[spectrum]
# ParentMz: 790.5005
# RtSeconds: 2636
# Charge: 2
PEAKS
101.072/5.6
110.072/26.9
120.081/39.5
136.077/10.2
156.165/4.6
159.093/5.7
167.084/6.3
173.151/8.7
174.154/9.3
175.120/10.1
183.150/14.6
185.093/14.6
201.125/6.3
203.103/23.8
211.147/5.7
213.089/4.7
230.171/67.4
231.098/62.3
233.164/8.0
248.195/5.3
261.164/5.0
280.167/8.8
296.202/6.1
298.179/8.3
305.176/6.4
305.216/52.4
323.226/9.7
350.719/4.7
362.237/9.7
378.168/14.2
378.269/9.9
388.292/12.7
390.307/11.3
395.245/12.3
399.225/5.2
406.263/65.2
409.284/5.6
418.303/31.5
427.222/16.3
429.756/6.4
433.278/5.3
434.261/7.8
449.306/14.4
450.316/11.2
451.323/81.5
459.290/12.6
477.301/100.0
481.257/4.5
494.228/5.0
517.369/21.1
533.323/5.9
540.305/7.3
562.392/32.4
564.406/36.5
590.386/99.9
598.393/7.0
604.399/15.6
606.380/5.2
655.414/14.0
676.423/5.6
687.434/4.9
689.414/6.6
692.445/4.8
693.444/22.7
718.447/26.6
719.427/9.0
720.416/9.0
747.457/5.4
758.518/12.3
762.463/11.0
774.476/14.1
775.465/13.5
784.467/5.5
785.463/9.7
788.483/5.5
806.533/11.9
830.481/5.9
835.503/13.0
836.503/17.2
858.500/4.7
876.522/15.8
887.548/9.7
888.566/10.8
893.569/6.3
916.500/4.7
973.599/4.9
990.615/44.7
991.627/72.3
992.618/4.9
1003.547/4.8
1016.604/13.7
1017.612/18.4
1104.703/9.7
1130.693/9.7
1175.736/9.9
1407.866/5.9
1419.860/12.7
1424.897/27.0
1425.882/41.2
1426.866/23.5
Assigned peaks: 451.323 y1 | 564.406 y2 | 693.444 y3 | 806.533 y4 | 893.569 y5 | 990.615 y6 | 406.263 b1 | 477.301 b2 | 590.386 b3 | 687.434 b4 | 774.476 b5 | 887.548 b6 | 1016.604 b7 | 676.423 y3-NH3 | 876.522 y5-NH3 | 973.599 y6-NH3 | 459.290 b2-H2O | 378.269 a1 | 449.306 a2 | 562.392 a3 | 280.167 int LPS-H2O | 298.179 int LPS | 427.222 int PSLE | 540.305 int PSLEL | 305.216 cleaved tag
Match: (tmtpro)-TALPSLELK(tmtpro)
Reliability: confident
Lower-ranked matches: n/a
Elemental formula: C60[13C]14H128N12[15N]4O20; Monoisotopic mass: 1578.9842 Da; Precursor error: +1.4 ppm; Matched intensity: 41%; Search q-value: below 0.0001; Source protein: ATP synthase subunit s, mitochondrial (Dmac2l, Q9CRA7); Position in protein: 188-196; Neutral mass: 1578.986 Da

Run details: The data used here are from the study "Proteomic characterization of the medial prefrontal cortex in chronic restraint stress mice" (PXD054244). Biological source: Mus musculus. Conditions of this sample: material: medial prefrontal cortex. Proteins were cut into peptides with trypsin. Measurements were performed with Orbitrap Fusion Lumos as the instrument.